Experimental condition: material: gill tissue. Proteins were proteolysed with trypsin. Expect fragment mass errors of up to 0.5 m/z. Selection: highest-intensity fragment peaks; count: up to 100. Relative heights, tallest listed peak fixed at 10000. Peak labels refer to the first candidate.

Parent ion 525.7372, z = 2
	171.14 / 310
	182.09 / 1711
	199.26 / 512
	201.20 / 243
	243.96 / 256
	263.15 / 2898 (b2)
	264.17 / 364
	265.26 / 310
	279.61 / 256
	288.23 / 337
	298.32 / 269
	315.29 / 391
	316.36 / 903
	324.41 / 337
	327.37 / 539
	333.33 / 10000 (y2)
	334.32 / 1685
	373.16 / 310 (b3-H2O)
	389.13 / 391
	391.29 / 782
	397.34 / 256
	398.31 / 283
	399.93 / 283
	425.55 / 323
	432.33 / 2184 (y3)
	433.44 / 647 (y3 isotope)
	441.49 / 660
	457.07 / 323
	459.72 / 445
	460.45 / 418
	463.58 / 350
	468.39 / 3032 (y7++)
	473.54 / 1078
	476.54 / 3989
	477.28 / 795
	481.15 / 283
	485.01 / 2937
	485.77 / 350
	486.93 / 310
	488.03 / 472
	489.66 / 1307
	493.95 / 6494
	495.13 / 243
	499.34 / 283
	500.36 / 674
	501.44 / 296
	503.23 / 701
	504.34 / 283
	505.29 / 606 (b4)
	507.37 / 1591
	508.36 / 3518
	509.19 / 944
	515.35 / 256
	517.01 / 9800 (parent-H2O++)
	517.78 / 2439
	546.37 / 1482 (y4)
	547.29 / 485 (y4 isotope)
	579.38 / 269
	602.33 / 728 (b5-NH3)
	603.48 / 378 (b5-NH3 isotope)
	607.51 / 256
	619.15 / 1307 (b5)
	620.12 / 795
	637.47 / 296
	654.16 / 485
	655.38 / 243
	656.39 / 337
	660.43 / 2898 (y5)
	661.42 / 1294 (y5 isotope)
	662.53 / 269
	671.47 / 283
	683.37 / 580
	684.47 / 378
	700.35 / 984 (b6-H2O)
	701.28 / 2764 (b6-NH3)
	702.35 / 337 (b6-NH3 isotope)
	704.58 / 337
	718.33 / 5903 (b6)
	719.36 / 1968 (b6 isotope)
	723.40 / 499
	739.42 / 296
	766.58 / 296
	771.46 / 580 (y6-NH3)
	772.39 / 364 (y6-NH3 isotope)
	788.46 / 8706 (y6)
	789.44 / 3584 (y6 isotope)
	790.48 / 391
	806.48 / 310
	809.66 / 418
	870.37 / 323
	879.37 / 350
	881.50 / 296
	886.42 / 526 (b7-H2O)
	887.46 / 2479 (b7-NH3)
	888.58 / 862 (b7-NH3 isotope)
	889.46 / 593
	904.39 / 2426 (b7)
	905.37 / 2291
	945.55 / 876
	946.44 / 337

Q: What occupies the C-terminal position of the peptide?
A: Lysine, written K.

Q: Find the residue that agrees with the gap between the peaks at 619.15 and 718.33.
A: Observed 99.18, residue mass 99.07, matched to valine (V).

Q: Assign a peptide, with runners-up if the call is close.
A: DM(ox)QNNVWK (confidence 99%)

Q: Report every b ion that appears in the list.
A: b2, b4, b5, b6 and b7.

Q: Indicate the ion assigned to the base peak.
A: m/z 333.33 is assigned as y2, that is, the last 2 residues (WK), charge 1+.

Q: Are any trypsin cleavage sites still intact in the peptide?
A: No.